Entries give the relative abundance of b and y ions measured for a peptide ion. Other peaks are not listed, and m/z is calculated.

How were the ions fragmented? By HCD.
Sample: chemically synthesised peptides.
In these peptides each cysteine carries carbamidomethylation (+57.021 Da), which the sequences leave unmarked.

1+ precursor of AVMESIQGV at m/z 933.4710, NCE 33
118.0863 297 y1
171.1128 998 b2
175.1077 60 y2
302.1533 999 b3
303.1663 775 y3
416.2504 116 y4
431.1959 795 b4
503.2824 53 y5
518.2279 776 b5
631.3120 122 b6
759.3705 33 b7
816.3920 92 b8

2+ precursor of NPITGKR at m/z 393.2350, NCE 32
175.1190 205 y1
212.1030 65 b2
231.1452 11 y4++
287.6872 42 y5++
303.2139 11 y2
325.1870 85 b3
336.2136 464 y6++
360.2354 203 y3
461.2831 999 y4
574.3671 396 y5
671.4199 187 y6

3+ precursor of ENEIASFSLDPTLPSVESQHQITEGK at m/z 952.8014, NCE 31
147.1128 123 y1
204.1343 133 y2
244.0928 451 b2
333.1768 75 y3
373.1354 894 b3
434.2245 310 y4
486.2195 125 b4
547.3086 113 y5
557.2566 95 b5
628.3175 74 y11++
644.2886 48 b6
675.3672 104 y6
720.3599 456 y13++
776.9019 110 y14++
812.4261 165 y7
875.9521 463 y16++
933.4656 120 y17++
940.4847 53 y8
1027.5167 145 y9
1150.5739 63 y21++
1156.5593 193 y10
1439.7125 999 y13
1552.7965 65 y14
1750.8970 104 y16

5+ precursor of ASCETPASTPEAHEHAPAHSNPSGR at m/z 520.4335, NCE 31
159.0764 86 b2
175.1190 55 y1
309.1537 26 y6++
319.1071 29 b3
377.5198 21 y11+++
377.6832 89 y7++
413.2017 17 y8++
416.2252 103 y4
448.1497 31 b4
461.7281 145 y9++
466.2203 31 y13+++
489.8994 70 y14+++
497.2467 79 y10++
530.2681 51 y5
532.9136 28 y15+++
549.1973 143 b5
565.2645 999 y16+++
565.7761 97 y11++
598.9471 67 y17+++
617.3002 150 y6
627.9578 101 y18+++
630.2974 64 y12++
646.2501 30 b6
651.6368 63 y19+++
683.9877 58 y20+++
698.8269 60 y13++
717.2872 28 b7
734.3455 78 y14++
847.3931 129 y16++
922.4490 66 y9

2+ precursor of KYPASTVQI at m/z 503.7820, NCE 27
132.1019 947 y1
260.1605 492 y2
292.1656 224 b2
374.2054 223 b7++
438.2347 188 b8++
460.2554 99 b4
648.3351 800 b6
715.3985 243 y7
747.4036 999 b7
875.4622 776 b8

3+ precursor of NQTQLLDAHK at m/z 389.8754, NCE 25
147.1128 88 y1
178.1080 138 y3++
235.6215 235 y4++
243.1088 250 b2
284.1717 164 y2
292.1635 419 y5++
344.1565 28 b3
348.7056 132 y6++
355.2088 268 y3
412.7349 74 y7++
463.2587 354 y8++
470.2358 999 y4
472.2150 222 b4
527.2880 76 y9++
583.3198 510 y5
585.2991 246 b5
696.4039 379 y6

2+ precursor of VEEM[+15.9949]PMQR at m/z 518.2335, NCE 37
175.1190 127 y1
229.1183 313 b2
266.1390 87 y4++
303.1775 74 y2
339.6567 26 y5++
358.1609 120 b3
434.2180 59 y3
505.1963 12 b4
531.2708 999 y4
678.3062 135 y5
807.3488 212 y6
936.3914 91 y7

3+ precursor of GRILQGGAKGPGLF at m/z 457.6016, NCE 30
166.0863 999 y1
214.1299 56 b2
220.6526 6 b4++
279.1703 46 y2
284.6819 20 b5++
313.1927 9 b6++
327.2139 103 b3
341.7034 4 b7++
433.2445 20 y4
440.2980 264 b4
469.7802 32 b10++
490.2660 43 y5
518.3065 21 b11++
546.8173 145 b12++
568.3566 213 b5
603.3593 170 b13++
618.3610 53 y6
625.3780 60 b6
682.3995 66 b7
689.3981 29 y7
746.4196 35 y8
753.4366 215 b8
803.4410 113 y9
881.5316 80 b9
938.5530 27 b10
1092.6272 4 b12